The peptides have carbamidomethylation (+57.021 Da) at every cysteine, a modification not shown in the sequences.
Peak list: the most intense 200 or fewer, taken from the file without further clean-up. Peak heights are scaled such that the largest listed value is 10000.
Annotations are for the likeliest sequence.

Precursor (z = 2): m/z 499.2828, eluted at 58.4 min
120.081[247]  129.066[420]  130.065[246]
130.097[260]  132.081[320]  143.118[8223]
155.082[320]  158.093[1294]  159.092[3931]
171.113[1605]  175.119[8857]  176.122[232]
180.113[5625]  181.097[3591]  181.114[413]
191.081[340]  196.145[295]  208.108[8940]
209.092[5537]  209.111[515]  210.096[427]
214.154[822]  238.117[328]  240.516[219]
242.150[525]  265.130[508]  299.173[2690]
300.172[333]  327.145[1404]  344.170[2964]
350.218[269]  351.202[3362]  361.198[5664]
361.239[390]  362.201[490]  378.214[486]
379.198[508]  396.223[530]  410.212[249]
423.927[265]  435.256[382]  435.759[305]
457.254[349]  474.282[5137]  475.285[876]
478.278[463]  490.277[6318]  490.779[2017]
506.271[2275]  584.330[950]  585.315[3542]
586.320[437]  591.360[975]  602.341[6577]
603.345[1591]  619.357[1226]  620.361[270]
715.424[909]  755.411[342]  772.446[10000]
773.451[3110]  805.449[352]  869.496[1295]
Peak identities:
143.118	int. GL-CO
155.082	int. PG
158.093	y1-NH3
159.092	immonium W
171.113	int. GL
175.119	y1
176.122	y1 isotope
208.108	b2-H2O
209.092	b2-NH3
209.111	b2-H2O isotope
210.096	b2-NH3 isotope
214.154	int. LQ-CO
242.150	int. LQ
265.130	b3-H2O
299.173	int. GLQ
300.172	int. IW
344.170	y2-NH3
361.198	y2
362.201	y2 isotope
378.214	b4-H2O
379.198	b4-NH3
396.223	b4
435.256	y7²⁺
435.759	y7²⁺ isotope
457.254	y3-NH3
474.282	y3
475.285	y3 isotope
490.277	precursor-H2O²⁺
490.779	precursor-H2O²⁺ isotope
506.271	b5-H2O
584.330	y4-H2O
585.315	y4-NH3
586.320	y4-NH3 isotope
602.341	y4
603.345	y4 isotope
619.357	b6-H2O
620.361	b6-H2O isotope
715.424	y5
755.411	y6-NH3
772.446	y6
773.451	y6 isotope
869.496	y7
Putative peptide: QPGLQIWR
Conf.: confident, 99%
Lower-ranked matches: none found
Molecular formula: C46H72N14O11 | Theoretical neutral mass: 996.5505 Da | Precursor error: +0.5 ppm | Share of listed intensity explained: 84% | Backbone bonds with an ion: 7 of 7 | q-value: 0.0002 | Measured neutral mass: 996.551 Da | Order not fixed by the main ion series: none

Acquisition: Enzyme: trypsin. What were the spectra measured on? Q Exactive.